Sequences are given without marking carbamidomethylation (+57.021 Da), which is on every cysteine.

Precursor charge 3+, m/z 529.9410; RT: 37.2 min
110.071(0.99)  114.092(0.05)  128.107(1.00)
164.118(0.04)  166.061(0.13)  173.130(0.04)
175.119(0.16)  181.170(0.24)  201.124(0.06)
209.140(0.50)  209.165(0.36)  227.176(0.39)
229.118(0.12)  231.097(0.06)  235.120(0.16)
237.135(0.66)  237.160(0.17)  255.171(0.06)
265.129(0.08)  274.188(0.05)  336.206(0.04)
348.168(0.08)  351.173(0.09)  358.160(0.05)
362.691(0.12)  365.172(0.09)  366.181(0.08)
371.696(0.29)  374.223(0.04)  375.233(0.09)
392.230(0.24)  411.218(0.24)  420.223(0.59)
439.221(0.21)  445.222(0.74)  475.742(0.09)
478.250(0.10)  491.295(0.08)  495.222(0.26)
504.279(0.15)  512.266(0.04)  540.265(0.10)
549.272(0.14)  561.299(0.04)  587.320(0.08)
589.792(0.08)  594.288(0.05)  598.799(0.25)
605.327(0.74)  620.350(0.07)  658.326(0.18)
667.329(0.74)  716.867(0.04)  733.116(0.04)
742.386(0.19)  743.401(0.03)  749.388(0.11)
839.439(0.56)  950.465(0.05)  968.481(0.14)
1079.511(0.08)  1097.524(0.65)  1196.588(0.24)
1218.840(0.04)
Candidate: [Acetyl]-LVHVEEPHTETVR
ID confidence: 99%
Other contenders: nothing close
Mods: acetylation on the N-terminus | Formula: C69H110N20O23 | Protein match: Alpha-2-macroglobulin (A2M, P01023) | Neutral mass: 1586.801 Da
Peak assignments:
* 175.12 = y1 +R
* 274.19 = y2 +V
* 375.23 = y3 +T
* 504.28 = y4 +E
* 605.33 = y5 +T
* 742.39 = y6 +H
* 371.70 = y6++
* 839.44 = y7 +P
* 420.22 = y7++
* 968.48 = y8 +E
* 1097.52 = y9 +E
* 1196.59 = y10 +V
* 598.80 = y10++
* 667.33 = y11++ +H
* 445.22 = y11+++
* 716.87 = y12++ +V
* 255.17 = b2 +[Acetyl]-LV
* 392.23 = b3 +H
* 491.30 = b4 +V
* 749.39 = b6 +EE
* 587.32 = y5-H2O
* 362.69 = y6-H2O++
* 411.22 = y7-H2O++
* 950.47 = y8-H2O
* 475.74 = y8-H2O++
* 1079.51 = y9-H2O
* 540.27 = y9-H2O++
* 589.79 = y10-H2O++
* 658.33 = y11-H2O++
* 237.16 = b2-H2O
* 374.22 = b3-H2O
* 128.11 = a1
* 227.18 = a2
* 173.13 = int. TV-CO
* 201.12 = int. TV
* 209.14 = int. VH-CO
* 229.12 = int. VE
* 231.10 = int. TE
* 235.12 = int. PH
* 237.14 = int. VH
* 336.21 = int. VHV
* 348.17 = int. HVE-H2O
* 358.16 = int. VEE
* 366.18 = int. HVE
* 495.22 = int. HVEE
* 110.07 = imm(H)

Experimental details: Biological source: Homo sapiens. Protease used: trypsin. MS2 fragmentation method: HCD.